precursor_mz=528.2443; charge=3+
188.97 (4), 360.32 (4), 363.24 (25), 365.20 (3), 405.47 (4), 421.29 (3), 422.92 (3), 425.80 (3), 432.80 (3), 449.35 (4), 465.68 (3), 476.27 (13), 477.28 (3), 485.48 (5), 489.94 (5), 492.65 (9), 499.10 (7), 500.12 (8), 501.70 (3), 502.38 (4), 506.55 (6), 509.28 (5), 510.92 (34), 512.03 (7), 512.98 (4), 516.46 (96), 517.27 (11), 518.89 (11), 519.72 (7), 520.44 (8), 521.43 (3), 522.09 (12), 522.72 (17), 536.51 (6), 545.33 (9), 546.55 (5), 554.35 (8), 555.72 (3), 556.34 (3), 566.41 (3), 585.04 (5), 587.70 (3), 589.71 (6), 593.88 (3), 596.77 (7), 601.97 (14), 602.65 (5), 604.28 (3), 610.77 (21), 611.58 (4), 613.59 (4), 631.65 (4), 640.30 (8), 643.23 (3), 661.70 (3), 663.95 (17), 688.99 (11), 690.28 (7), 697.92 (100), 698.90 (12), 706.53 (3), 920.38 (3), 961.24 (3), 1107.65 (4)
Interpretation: STDTSKDEDQITSR, 99%
Modifications: none
Formula: C61H103N19O30
Error: -0.5 ppm
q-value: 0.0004
Protein: Uncharacterized protein (KP509_16G006300, A0A8T2SYF5)
Protein positions: 405-418
Order not shown by the fragments: S1-T2, T4-E8, T12-R14
Assigned peaks:
188.97 4 b(2)
360.32 4 ?
363.24 25 y(3)
365.20 3 ?
405.47 4 ?
421.29 3 ?
422.92 3 ?
425.80 3 ?
432.80 3 b(8)++
449.35 4 ?
465.68 3 ?
476.27 13 y(4)
477.28 3 y(4) isotope
485.48 5 ?
489.94 5 ?
492.65 9 ?
499.10 7 ?
500.12 8 ?
501.70 3 ?
502.38 4 ?
506.55 6 ?
509.28 5 ?
510.92 34 ?
512.03 7 ?
512.98 4 ?
516.46 96 ?
517.27 11 ?
518.89 11 ?
519.72 7 ?
520.44 8 ?
521.43 3 ?
522.09 12 ?
522.72 17 parent-H2O+++
536.51 6 ?
545.33 9 b(10)-H2O++
546.55 5 ?
554.35 8 b(10)++
555.72 3 ?
556.34 3 ?
566.41 3 ?
585.04 5 ?
587.70 3 ?
589.71 6 ?
593.88 3 ?
596.77 7 ?
601.97 14 b(11)-H2O++
602.65 5 ?
604.28 3 y(5)
610.77 21 b(11)++
611.58 4 ?
613.59 4 ?
631.65 4 ?
640.30 8 y(11)++
643.23 3 ?
661.70 3 ?
663.95 17 ?
688.99 11 y(12)-H2O++
690.28 7 ?
697.92 100 y(12)++
698.90 12 ?
706.53 3 ?
920.38 3 ?
961.24 3 ?
1107.65 4 b(10)

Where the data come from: The sample derives from Ceratopteris richardii. Sample details: run type: fraction series; material: frond extract; extract: native extract, size exclusion chromatography. Cleavage enzyme: trypsin. Recorded on Orbitrap Fusion. Fragments were measured at unit resolution, so match them within 0.5 m/z.